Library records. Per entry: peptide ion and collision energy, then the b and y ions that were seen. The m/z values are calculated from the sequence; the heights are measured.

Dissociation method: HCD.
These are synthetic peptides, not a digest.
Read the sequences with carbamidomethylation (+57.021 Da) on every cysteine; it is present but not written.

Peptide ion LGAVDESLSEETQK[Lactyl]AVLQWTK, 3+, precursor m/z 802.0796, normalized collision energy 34
147.113/25 <y_1+>
171.113/39 <b_2+>
242.150/86 <b_3+>
248.160/38 <y_2+>
341.218/24 <b_4+>
434.240/66 <y_3+>
456.245/8 <b_5+>
562.298/42 <y_4+>
585.288/8 <b_6+>
672.320/15 <b_7+>
675.382/76 <y_5+>
774.451/66 <y_6+>
780.375/17 <b_14++>
785.404/11 <b_8+>
845.488/100 <y_7+>
872.436/9 <b_9+>
1001.479/8 <b_10+>
1045.604/57 <y_8+>
1130.521/14 <b_11+>
1173.663/15 <y_9+>
1231.569/7 <b_12+>
1274.710/7 <y_10+>
1359.627/17 <b_13+>
1403.753/4 <y_11+>
1630.781/3 <b_15+>

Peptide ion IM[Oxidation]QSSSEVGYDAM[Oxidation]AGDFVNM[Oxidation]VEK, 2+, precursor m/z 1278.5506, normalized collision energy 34
147.113/38 <y_1+>
261.127/100 <b_2+>
375.224/32 <y_3+>
389.185/39 <b_3+>
476.217/35 <b_4+>
636.302/67 <y_5+>

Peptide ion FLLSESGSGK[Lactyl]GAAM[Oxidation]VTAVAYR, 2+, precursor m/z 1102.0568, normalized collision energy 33
175.119/37 <y_1+>
261.160/100 <b_2+>
338.182/21 <y_2+>
374.244/14 <b_3+>
409.219/89 <y_3+>
461.276/8 <b_4+>
508.288/35 <y_4+>
579.325/46 <y_5+>
680.373/56 <y_6+>
779.441/32 <y_7+>
926.476/20 <y_8+>
997.514/21 <y_9+>
1068.551/12 <y_10+>
1125.572/73 <y_11+>
1277.637/5 <b_13+>
1325.688/10 <y_12+>
1382.710/27 <y_13+>
1469.742/15 <y_14+>
1526.763/14 <y_15+>
1613.795/18 <y_16+>

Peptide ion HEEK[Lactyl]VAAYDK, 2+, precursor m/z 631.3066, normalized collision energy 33
147.113/100 <y_1+>
262.140/49 <y_2+>
267.109/69 <b_2+>
425.203/54 <y_3+>
567.277/53 <y_5+>
837.410/80 <b_7+>
1124.547/52 <y_9+>

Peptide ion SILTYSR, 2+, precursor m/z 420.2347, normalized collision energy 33
175.119/22 <y_1+>
201.123/29 <b_2+>
262.151/6 <y_2+>
314.207/1 <b_3+>
425.214/19 <y_3+>
526.262/50 <y_4+>
639.346/100 <y_5+>
752.430/1 <y_6+>

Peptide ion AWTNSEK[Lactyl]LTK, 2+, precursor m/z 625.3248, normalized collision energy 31
147.113/54 <y_1+>
248.160/25 <y_2+>
258.124/74 <b_2+>
359.171/22 <b_3+>
361.245/13 <y_3+>
561.361/12 <y_4+>
589.806/2 <y_9++>
690.403/19 <y_5+>
777.435/18 <y_6+>
891.478/39 <y_7+>
992.526/100 <y_8+>
1178.605/4 <y_9+>